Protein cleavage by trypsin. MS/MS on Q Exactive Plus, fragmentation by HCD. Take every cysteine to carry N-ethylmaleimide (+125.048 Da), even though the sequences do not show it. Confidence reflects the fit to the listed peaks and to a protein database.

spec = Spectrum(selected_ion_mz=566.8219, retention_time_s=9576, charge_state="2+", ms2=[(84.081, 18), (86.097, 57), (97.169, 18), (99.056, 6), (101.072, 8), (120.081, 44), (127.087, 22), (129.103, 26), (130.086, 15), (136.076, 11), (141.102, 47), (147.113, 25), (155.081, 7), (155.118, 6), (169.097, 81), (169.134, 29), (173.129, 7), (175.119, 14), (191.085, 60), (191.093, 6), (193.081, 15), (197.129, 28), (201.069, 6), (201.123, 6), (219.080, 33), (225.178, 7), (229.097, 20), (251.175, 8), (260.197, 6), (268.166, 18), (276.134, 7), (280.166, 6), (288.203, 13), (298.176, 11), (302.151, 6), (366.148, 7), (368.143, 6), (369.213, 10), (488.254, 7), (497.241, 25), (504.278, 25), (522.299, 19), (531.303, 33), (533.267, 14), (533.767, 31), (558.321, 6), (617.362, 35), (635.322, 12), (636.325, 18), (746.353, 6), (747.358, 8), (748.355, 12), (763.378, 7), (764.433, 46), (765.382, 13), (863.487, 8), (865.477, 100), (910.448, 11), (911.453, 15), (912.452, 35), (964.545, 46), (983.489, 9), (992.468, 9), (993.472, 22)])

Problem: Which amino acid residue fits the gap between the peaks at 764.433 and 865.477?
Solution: The two peaks differ by 101.044; this matches threonine (T), residue mass 101.048.

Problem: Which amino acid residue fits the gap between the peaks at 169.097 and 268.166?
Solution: Taking the difference yields 99.069, in agreement with valine (V), residue mass 99.068.

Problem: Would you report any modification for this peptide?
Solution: Negative.

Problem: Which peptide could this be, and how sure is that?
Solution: APVTFLSELR
How sure: 99%
Alternatives: -

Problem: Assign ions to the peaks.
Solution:
865.48 y7
169.10 b2
86.10 Imm-L/I
141.10 a2
964.55 y8
764.43 y6
120.08 Imm-F
617.36 y5
531.30 y9 2+
169.13 int(PV-CO)
197.13 int(PV)
504.28 y4
522.30 y9-H2O 2+
268.17 b3
175.12 y1
288.20 y2
298.18 int(PVT)
369.21 b4
173.13 int(VT-CO)
280.17 int(PVT-H2O)
201.12 int(VT)

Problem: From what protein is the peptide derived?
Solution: Not1, isoform H (Not1, A0A0B4LEZ3), residues 2313 to 2322 (other genes whose proteins hold it: 1).

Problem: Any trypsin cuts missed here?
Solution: None present.

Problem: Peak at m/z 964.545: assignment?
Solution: m/z 964.545 represents y8, namely the last 8 residues (VTFLSELR), charge 1+.